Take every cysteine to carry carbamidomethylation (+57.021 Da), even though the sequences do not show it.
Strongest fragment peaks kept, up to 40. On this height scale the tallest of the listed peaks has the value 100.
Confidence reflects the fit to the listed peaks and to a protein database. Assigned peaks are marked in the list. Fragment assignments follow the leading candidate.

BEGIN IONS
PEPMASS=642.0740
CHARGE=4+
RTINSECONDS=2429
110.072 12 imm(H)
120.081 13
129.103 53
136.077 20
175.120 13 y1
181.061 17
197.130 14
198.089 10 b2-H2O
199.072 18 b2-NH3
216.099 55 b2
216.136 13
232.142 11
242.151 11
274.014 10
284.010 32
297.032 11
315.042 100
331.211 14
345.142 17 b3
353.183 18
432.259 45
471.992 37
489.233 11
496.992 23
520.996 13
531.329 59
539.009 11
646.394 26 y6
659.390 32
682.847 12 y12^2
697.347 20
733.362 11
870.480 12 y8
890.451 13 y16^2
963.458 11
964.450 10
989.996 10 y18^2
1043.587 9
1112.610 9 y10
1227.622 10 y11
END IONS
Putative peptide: SQELQAQSSQIHDLESHSTVLAR as its M+1 isotope (0.75); or SQELQ[+0.9840]AQSSQIHDLESHSTVLAR (0.10)
Species: Homo sapiens
Measured neutral mass: 2564.267 Da (M+1 peak)

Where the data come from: Origin (species): Homo sapiens. Proteins were proteolysed with trypsin. The experiment used HCD for fragmentation.